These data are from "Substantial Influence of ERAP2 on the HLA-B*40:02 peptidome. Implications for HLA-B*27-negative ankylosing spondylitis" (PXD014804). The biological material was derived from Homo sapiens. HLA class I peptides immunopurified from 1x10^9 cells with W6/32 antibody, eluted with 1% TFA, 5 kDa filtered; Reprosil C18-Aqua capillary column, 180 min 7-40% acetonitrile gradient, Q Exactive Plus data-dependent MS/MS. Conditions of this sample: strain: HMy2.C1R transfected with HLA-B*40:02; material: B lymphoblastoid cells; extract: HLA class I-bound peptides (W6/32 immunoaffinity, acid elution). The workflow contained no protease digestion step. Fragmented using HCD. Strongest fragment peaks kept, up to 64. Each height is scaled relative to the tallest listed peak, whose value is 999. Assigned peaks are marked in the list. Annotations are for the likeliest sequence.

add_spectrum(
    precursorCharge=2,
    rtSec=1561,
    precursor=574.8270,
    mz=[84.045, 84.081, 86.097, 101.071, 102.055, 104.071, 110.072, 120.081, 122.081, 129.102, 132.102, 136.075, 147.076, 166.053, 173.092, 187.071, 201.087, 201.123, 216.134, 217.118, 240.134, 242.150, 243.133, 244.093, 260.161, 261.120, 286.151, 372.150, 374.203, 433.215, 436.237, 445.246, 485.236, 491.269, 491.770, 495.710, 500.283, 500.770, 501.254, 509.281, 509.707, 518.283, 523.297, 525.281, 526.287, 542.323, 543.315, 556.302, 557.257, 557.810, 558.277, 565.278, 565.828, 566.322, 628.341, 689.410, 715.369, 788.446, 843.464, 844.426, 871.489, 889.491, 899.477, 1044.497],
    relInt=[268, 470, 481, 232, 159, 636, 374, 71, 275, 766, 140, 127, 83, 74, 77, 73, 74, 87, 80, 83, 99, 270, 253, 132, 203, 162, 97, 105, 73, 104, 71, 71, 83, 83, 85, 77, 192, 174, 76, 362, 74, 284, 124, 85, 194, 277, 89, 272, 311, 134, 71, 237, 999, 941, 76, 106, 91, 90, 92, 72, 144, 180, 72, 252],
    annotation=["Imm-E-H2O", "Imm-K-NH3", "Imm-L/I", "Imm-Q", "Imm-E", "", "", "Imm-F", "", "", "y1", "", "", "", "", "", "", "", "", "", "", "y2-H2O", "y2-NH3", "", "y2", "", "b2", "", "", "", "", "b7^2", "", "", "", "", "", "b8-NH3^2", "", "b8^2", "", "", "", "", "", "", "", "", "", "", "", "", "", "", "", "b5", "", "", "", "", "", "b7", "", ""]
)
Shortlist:
1) REFKKAEQL, very strong
Elemental formula: C51H85N15O15
Monoisotopic mass: 1147.6350 Da
Error: +3.9 ppm
Bonds covered: 4 of 8
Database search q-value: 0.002
Protein: Amyloid protein-binding protein 2 (APPBP2, Q92624)
Residues: 260-268
Taxon: Homo sapiens
Order taken from the database: R1-E2, F3-K5, A6-E7